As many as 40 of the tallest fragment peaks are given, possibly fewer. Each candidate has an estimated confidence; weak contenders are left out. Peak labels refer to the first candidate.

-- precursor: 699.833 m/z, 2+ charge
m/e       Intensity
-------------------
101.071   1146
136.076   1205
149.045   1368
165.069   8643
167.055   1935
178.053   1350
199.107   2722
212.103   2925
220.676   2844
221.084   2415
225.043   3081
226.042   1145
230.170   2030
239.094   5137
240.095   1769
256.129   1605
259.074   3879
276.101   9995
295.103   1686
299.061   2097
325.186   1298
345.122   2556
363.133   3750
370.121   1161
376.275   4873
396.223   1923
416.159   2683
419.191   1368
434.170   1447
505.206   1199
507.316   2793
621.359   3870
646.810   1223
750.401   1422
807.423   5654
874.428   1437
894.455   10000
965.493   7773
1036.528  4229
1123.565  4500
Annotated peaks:
* 376.275 = y1 +K[TMT6plex]
* 507.316 = y2 +M
* 621.359 = y3 +N
* 750.401 = y4 +E
* 807.423 = y5 +G
* 894.455 = y6 +S
* 965.493 = y7 +A
* 1036.528 = y8 +A
* 1123.565 = y9 +S
* 276.101 = b2 +M[Oxidation]Q
* 363.133 = b3 +S
* 434.170 = b4 +A
* 505.206 = b5 +A
* 212.103 = b2-CH4SO
* 259.074 = b2-NH3
* 345.122 = b3-H2O
* 416.159 = b4-H2O
* 101.071 = immonium Q
* 230.170 = intact tag
Match: M[Oxidation]QSAASGENMK[TMT6plex] 99%
Modifications: oxidation on M1 and a TMT 6/10/11-plex tag on K11 | Elemental formula: C52[13C]4H96N15[15N]O21S2 | Calculated mass: 1397.6482 Da | Backbone bonds with an ion: 9 of 10 | Source protein: sulfate adenylyltransferase (sat, A0A6P1ZKR7) | Protein positions: 418-428 | Protein's organism: Oceanidesulfovibrio marinus | Observed mass: 1397.651 Da | Order not fixed by the main ion series: M1-Q2

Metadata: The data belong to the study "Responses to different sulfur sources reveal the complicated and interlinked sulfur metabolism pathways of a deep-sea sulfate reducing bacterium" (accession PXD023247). Species: Oceanidesulfovibrio marinus. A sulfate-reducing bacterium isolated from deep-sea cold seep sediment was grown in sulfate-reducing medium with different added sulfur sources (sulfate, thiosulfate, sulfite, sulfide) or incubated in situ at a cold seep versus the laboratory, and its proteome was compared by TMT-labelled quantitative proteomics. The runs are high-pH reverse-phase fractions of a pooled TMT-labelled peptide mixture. Conditions of this sample: run type: fraction series; strain: CS1; material: cells. Enzyme: trypsin. The mass spectrometer used was Q Exactive Plus, with HCD as the fragmentation method.